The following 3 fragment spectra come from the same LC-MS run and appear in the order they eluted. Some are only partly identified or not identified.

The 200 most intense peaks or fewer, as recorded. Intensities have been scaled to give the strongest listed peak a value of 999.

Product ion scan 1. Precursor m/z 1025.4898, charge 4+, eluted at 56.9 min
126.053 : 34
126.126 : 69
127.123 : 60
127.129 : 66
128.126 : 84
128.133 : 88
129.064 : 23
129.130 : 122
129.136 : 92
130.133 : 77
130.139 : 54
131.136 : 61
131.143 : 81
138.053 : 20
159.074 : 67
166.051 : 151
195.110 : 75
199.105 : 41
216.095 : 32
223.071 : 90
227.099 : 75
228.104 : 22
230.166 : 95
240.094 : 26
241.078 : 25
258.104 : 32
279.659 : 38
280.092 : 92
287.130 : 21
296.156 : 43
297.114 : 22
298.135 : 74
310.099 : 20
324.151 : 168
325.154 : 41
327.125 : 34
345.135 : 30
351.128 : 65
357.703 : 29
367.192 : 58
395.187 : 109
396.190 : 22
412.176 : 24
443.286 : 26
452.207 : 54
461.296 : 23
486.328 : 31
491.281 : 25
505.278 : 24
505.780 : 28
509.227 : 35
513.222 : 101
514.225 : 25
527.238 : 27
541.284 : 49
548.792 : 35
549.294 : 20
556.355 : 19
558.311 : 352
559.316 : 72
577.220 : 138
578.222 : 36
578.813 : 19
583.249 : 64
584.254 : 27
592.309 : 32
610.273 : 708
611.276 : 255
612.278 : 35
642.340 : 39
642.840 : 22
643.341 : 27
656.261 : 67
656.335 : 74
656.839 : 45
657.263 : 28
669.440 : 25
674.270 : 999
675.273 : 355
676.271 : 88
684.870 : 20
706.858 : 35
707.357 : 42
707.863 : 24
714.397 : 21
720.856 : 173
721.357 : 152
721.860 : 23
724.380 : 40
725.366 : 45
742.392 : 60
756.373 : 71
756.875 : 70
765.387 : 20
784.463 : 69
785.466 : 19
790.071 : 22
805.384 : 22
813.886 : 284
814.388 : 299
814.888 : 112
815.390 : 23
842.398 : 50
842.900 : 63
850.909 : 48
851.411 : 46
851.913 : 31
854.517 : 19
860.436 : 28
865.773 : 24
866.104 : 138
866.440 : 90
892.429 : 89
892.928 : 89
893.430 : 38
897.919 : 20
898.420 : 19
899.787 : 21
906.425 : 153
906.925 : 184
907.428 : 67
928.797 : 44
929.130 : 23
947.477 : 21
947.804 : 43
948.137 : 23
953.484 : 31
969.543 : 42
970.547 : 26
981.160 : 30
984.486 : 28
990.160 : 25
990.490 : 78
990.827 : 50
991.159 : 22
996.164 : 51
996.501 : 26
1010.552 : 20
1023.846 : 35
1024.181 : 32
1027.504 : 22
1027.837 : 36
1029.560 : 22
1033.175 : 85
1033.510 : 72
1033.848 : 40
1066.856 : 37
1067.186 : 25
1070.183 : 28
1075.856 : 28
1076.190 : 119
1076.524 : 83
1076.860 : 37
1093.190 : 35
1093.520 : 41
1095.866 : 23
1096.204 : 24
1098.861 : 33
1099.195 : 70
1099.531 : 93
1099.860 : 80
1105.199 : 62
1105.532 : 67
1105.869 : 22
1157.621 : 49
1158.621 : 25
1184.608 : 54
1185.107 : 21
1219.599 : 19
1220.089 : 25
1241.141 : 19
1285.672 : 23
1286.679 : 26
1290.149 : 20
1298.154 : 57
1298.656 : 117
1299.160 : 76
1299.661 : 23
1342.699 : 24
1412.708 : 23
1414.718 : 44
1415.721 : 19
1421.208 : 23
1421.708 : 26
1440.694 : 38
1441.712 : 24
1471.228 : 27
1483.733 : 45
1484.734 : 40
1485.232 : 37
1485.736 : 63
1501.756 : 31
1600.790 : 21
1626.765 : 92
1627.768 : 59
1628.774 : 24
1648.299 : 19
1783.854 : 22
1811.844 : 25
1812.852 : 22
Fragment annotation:
y1 166.051
y2 223.071
y3 280.092
y4 351.128
y6 577.220
y7 674.270
b2 443.286
b3 558.311
b3²⁺ 279.659
b5 742.392
b8²⁺ 505.278
b9²⁺ 548.792
b10²⁺ 592.309
b11²⁺ 656.335
b12 1440.694
b12²⁺ 720.856
b13²⁺ 756.373
b14 1626.765
b14²⁺ 813.886
b15²⁺ 842.398
b16 1811.844
b16²⁺ 906.425
b21²⁺ 1298.154
b21³⁺ 865.773
b24³⁺ 947.477
b25³⁺ 990.160
b27³⁺ 1075.856
y2-CH4SO 159.074
y3-CH4SO 216.095
y4-CH4SO 287.130
y6-CH4SO 513.222
y7-CH4SO 610.273
y7-H2O 656.261
b3-NH3 541.284
b5-H2O 724.380
b5-NH3 725.366
b16-NH3²⁺ 897.919
a5 714.397
a12 1412.708
a16 1783.854
AG internal 129.064
PP internal 195.110
PT internal 199.105
PE internal 227.099
QE-H2O internal 240.094
QE internal 258.104
PEA internal 298.135
PPE internal 324.151
SQE-H2O internal 327.125
SQE internal 345.135
PPEA internal 395.187
PEAGG internal 412.176
PPEAG internal 452.207
PPEAGG internal 509.227
PTK[TMT6plex] internal 556.355
PTK[TMT6plex]L internal 669.440
PTK[TMT6plex]LD internal 784.463
whole tag 230.166
reporter 126.126
reporter 127.123
reporter 127.129
reporter 128.126
reporter 128.133
reporter 129.130
reporter 129.136
reporter 130.133
reporter 130.139
reporter 131.136
reporter 131.143
PE internal+i 228.104
PPE internal+i 325.154
PPEA internal+i 396.190
b8²⁺+i 505.780
y6-CH4SO+i 514.225
b9²⁺+i 549.294
b3+i 559.316
y6+i 578.222
y7-CH4SO+i 611.276
y7-CH4SO+2i 612.278
b11²⁺+i 656.839
y7-H2O+i 657.263
y7+i 675.273
y7+2i 676.271
b12²⁺+i 721.357
b12²⁺+2i 721.860
b13²⁺+i 756.875
PTK[TMT6plex]LD internal+i 785.466
b14²⁺+i 814.388
b14²⁺+2i 814.888
b14²⁺+3i 815.390
b15²⁺+i 842.900
b16-NH3²⁺+i 898.420
b16²⁺+i 906.925
b16²⁺+2i 907.428
b24³⁺+i 947.804
b24³⁺+2i 948.137
b25³⁺+i 990.490
b25³⁺+2i 990.827
b25³⁺+3i 991.159
b21²⁺+i 1298.656
b21²⁺+2i 1299.160
b21²⁺+3i 1299.661
b14+i 1627.768
b14+2i 1628.774
b16+i 1812.852
Top candidate: [TMT6plex]-GRDPSPGLSSQEAN[Deamidated]GQPTK[TMT6plex]LDTSGQQESLPPEAGGM[Oxidation], probability 99%
Elemental formula: C164[13C]8H278N46[15N]2O65S
Organism: Mus musculus
Measured neutral mass: 4097.930 Da
Order taken from the database: G1-R2, P4-S5, P6-L8, P17-D21, T22-G24, Q26-E27, S28-L29, P31-E32

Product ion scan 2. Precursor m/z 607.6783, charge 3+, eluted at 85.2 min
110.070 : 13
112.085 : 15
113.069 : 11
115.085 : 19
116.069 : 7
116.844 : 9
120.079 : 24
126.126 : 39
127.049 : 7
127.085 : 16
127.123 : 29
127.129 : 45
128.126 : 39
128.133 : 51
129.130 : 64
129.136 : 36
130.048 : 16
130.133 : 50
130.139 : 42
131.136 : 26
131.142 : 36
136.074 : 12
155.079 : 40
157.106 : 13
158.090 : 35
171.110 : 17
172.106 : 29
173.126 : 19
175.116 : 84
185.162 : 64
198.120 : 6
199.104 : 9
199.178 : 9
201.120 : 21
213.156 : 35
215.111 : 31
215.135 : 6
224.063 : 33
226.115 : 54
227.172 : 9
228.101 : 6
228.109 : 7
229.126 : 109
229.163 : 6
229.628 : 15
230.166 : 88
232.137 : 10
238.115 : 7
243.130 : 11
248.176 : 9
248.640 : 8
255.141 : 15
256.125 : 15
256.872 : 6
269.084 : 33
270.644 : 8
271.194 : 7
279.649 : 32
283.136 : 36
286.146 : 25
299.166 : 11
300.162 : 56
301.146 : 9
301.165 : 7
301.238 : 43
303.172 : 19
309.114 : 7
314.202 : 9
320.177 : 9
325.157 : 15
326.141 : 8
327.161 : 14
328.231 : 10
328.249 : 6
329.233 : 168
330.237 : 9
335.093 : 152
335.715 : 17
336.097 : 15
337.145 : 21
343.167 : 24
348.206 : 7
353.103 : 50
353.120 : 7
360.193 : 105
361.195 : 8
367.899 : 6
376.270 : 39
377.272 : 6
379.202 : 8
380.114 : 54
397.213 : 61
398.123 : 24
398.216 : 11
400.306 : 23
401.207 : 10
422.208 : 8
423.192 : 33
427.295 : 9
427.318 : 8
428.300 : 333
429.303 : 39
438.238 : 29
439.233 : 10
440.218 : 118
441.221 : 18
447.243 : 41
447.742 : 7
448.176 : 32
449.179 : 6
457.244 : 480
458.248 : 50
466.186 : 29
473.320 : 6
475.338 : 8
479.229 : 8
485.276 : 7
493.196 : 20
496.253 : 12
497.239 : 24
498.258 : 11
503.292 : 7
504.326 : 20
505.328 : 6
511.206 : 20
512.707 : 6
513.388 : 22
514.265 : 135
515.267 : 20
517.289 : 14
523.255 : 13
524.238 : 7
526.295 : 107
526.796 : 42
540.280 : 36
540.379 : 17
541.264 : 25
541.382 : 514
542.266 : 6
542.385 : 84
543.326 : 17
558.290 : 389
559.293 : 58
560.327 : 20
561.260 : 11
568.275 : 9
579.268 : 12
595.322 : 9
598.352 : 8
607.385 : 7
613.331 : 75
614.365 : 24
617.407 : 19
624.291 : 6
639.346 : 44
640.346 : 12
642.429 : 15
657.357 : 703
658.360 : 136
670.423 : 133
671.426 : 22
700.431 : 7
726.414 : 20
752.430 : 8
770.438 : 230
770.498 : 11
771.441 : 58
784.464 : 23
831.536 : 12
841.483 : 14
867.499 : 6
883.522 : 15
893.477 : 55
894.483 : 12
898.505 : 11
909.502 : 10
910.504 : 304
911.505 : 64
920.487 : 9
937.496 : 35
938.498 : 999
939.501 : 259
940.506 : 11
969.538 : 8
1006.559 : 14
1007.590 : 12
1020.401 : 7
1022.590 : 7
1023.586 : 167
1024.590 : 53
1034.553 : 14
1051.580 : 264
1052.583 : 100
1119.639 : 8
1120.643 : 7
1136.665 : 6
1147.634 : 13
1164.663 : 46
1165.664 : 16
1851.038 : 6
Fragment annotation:
y1 175.116
y2 232.137
y3 303.172
y4 360.193
y5 457.244
y5²⁺ 229.126
y6 558.290
y6²⁺ 279.649
y7 657.357
y8 770.438
y9 883.522
b1 329.233
b2 428.300
b3 541.382
b4 670.423
b7 938.498
b8 1051.580
b9 1164.663
y1-H2O 157.106
y1-NH3 158.090
y2-NH3 215.111
y3-NH3 286.146
y4-NH3 343.167
y5-NH3 440.218
y6-H2O 540.280
y6-NH3 541.264
y6-H2O²⁺ 270.644
y7-H2O 639.346
y7-H2O²⁺ 320.177
y8-H2O 752.430
b7-H2O 920.487
b8-NH3 1034.553
b9-NH3 1147.634
a1 301.238
a2 400.306
a3 513.388
a4 642.429
a7 910.504
a8 1023.586
a9 1136.665
PG-CO internal 127.085
PG internal 155.079
TP-CO internal 171.110
VT-CO internal 173.126
VL-CO internal 185.162
TP internal 199.104
LL-CO internal 199.178
VT internal 201.120
VL internal 213.156
LE-CO internal 215.135
PGA internal 226.115
LL internal 227.172
TPG-H2O internal 238.115
LE internal 243.130
TPG internal 256.125
D[Dehydrated]GN internal 269.084
PGAG internal 283.136
LVT internal 314.202
TPGA internal 327.161
ED[Dehydrated]GN internal 398.123
imm R-NH3 112.085
whole tag 230.166
reporter 126.126
reporter 127.123
reporter 127.129
reporter 128.126
reporter 128.133
reporter 129.130
reporter 129.136
reporter 130.133
reporter 130.139
reporter 131.136
reporter 131.142
y5²⁺+i 229.628
b1+i 330.237
y4+i 361.195
b2+i 429.303
y5-NH3+i 441.221
y5+i 458.248
y6-NH3+i 542.266
b3+i 542.385
y6+i 559.293
y7-H2O+i 640.346
y7+i 658.360
b4+i 671.426
y8+i 771.441
a7+i 911.505
b7+i 939.501
b7+2i 940.506
a8+i 1024.590
b8+i 1052.583
b9+i 1165.664
Top candidate: [TMT6plex]-VVLED[Dehydrated]GNLLVTPGAGR, probability 85%; alternatively something else, probability 15%
Elemental formula: C78[13C]4H138N21[15N]O24
Organism: Mus musculus
Measured neutral mass: 1820.013 Da
Order taken from the database: D5-N7

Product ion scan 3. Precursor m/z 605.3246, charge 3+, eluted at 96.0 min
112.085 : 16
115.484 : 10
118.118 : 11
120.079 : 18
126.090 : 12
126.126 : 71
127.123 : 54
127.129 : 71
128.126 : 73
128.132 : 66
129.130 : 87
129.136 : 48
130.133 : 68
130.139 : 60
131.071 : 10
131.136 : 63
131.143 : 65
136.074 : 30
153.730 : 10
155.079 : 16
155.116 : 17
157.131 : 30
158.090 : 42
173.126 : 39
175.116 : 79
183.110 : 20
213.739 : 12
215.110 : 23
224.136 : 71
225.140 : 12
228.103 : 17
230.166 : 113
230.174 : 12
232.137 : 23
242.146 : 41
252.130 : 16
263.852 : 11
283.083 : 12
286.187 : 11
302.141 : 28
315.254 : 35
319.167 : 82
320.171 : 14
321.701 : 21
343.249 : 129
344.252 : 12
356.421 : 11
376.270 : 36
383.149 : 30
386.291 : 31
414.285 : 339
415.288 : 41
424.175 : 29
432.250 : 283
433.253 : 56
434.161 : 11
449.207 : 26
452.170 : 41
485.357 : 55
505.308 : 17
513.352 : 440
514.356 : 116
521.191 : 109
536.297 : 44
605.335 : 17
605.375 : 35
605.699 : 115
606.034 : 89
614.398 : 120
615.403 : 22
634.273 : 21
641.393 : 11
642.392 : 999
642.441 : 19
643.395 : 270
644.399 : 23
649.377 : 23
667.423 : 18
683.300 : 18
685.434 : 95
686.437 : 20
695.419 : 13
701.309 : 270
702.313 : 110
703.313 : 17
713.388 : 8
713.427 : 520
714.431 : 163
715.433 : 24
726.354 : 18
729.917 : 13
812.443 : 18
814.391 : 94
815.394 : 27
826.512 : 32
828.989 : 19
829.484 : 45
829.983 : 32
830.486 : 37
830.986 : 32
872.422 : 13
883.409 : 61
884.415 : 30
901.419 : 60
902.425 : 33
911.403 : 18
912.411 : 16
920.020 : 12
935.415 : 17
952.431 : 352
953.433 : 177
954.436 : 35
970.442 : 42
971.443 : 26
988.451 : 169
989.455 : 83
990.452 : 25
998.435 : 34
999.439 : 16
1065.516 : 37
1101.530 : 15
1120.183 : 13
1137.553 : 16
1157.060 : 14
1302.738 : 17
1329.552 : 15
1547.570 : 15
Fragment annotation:
y1 175.116
y2 232.137
y3 319.167
y4 432.250
y7 701.309
y8 814.391
y9 901.419
y10 988.451
y11 1101.530
b1 343.249
b2 414.285
b3 513.352
b4 642.392
b5 713.427
b6 826.512
y1-NH3 158.090
y2-NH3 215.110
y3-NH3 302.141
y7-H2O 683.300
y9-H2O 883.409
y10-H2O 970.442
b5-H2O 695.419
a1 315.254
a2 386.291
a3 485.357
a4 614.398
a5 685.434
LD[Dehydrated]GD internal 383.149
imm R-NH3 112.085
whole tag 230.166
reporter 126.126
reporter 127.123
reporter 127.129
reporter 128.126
reporter 128.132
reporter 129.130
reporter 129.136
reporter 130.133
reporter 130.139
reporter 131.136
reporter 131.143
y3+i 320.171
b1+i 344.252
b2+i 415.288
y4+i 433.253
b3+i 514.356
a4+i 615.403
b4+i 643.395
b4+2i 644.399
a5+i 686.437
y7+i 702.313
y7+2i 703.313
b5+i 714.431
b5+2i 715.433
y8+i 815.394
y9-H2O+i 884.415
y9+i 902.425
y10-H2O+i 971.443
y10+i 989.455
y10+2i 990.452
Top candidate: [TMT6plex]-LAVEALSSLD[Dehydrated]GDLSGR, probability 45%; alternatively [TMT6plex]-LAVEALSSLDGD[Dehydrated]LSGR, probability 45%
The doubt is over which residue is modified.
Organism: Mus musculus
Measured neutral mass: 1812.952 Da

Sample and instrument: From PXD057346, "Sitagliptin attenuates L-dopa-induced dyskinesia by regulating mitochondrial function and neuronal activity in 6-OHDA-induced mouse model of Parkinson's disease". The specimen is from Mus musculus. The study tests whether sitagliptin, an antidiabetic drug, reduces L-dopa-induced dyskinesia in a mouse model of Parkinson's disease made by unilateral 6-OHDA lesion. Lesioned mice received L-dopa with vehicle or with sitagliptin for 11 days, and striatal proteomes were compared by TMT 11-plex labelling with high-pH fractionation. Experimental condition: run type: fraction series; material: striatum; mixed conditions: vehicle + L-dopa and sitagliptin + L-dopa; fraction: fraction 01. Peptides were produced with trypsin as the protease. Fragmentation was carried out by HCD, with Orbitrap Exploris 240 as the instrument.